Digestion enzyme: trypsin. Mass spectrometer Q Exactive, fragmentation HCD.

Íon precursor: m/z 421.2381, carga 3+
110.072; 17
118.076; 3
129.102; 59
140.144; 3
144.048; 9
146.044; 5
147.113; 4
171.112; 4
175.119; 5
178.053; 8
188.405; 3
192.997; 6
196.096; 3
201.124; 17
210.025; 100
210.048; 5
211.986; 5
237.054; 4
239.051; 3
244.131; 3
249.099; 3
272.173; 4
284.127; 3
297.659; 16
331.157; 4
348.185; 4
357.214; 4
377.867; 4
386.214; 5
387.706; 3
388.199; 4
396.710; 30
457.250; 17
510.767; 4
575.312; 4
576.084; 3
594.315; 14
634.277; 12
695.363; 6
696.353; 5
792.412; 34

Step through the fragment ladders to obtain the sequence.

The precursor ion (m/z 421.2381, charge 3+) has a neutral mass of 1260.692 Da.

y ions in order from the C-terminus, measured from water plus a proton (19.018):
y1 175.119: +156.101 = R
y2 272.173: +97.054 = P
y3 386.214: +114.041 = N
y4 457.250: +71.036 = A
y5 594.315: +137.065 = H
y6 695.363: +101.048 = T
y7 792.412: +97.049 = P
From the last y ion to the intact peptide (MH+): 469.29 = unidentified residues

These singly charged ions give only part of the sequence: <gap 469.29>PTHANPR.

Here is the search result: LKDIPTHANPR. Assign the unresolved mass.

LKDI weighs 469.290, for the gap of 469.29.
Total: 1260.694 Da calculated, 1260.692 Da from the precursor.

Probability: 99%
Assigned peaks:
175.119  y1
272.173  y2
386.214  y3
457.250  y4
594.315  y5
297.659  y5++
695.363  y6
348.185  y6++
792.412  y7
396.710  y7++
510.767  y9++
357.214  b3
387.706  y7-H2O++
388.199  y7-NH3++
110.072  immonium H